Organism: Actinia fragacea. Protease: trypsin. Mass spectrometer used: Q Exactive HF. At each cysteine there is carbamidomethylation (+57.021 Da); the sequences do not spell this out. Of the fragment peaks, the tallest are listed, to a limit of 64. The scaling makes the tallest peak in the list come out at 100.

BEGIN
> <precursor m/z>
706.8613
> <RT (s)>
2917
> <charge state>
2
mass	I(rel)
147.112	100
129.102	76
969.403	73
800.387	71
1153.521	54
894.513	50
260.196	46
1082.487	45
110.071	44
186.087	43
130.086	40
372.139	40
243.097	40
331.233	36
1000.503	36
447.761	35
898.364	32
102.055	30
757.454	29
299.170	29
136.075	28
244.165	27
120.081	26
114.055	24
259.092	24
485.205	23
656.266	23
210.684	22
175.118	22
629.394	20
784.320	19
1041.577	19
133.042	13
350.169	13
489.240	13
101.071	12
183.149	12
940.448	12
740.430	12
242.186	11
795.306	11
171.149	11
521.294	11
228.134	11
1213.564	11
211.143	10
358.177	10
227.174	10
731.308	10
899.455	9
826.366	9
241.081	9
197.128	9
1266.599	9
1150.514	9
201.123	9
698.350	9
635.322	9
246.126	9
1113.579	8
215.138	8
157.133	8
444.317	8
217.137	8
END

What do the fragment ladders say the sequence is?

The 2+ precursor ion, m/z 706.8613, has neutral mass 1411.708 Da.

y series | from C-terminus | start H2O + H+ (19.018):
y1 147.112: +128.094 = K
y2 260.196: +113.084 = L/I
y3 331.233: +71.037 = A
y4 444.317: +113.084 = L/I
y6 629.394: +185.077 = tentatively A + N, or G + Q, order unknown
y7 757.454: +128.060 = Q
y8 894.513: +137.059 = H
y9 1041.577: +147.064 = F
Difference between MH+ and the last y ion: 371.14 = a gap, left open

Take a proton (1.007) as the start and read the b series from the N-terminus:
b1 114.055: +113.048 = A with the terminal +42.01
b2 243.097: +129.042 = E
b3 372.139: +129.042 = E
b5 656.266: +284.127 = tentatively F + H, order unknown
b6 784.320: +128.054 = Q
b7 898.364: +114.044 = N
b8 969.403: +71.039 = A
b9 1082.487: +113.084 = L/I
b10 1153.521: +71.034 = A
b11 1266.599: +113.078 = L/I
From: last b ion; to: whole peptide (MH+ - H2O); difference: 128.11 = K

Calculated mass 1411.710 Da; matched peptide (+42.01)-AEEFHQNALALK. Telling L from I takes more than these masses.

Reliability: 99%
What each peak is:
147.112 → y1
260.196 → y2
331.233 → y3
444.317 → y4
629.394 → y6
757.454 → y7
894.513 → y8
447.761 → y8^2
1041.577 → y9
521.294 → y9^2
114.055 → b1
243.097 → b2
372.139 → b3
656.266 → b5
784.320 → b6
898.364 → b7
969.403 → b8
485.205 → b8^2
1082.487 → b9
1153.521 → b10
1266.599 → b11
129.102 → y1-H2O
130.086 → y1-NH3
242.186 → y2-H2O
740.430 → y7-NH3
698.350 → prec-NH3^2
186.087 → internal NA
241.081 → internal EE-H2O
259.092 → internal EE
299.170 → internal NAL
101.071 → Q immonium
102.055 → E immonium
110.071 → H immonium
120.081 → F immonium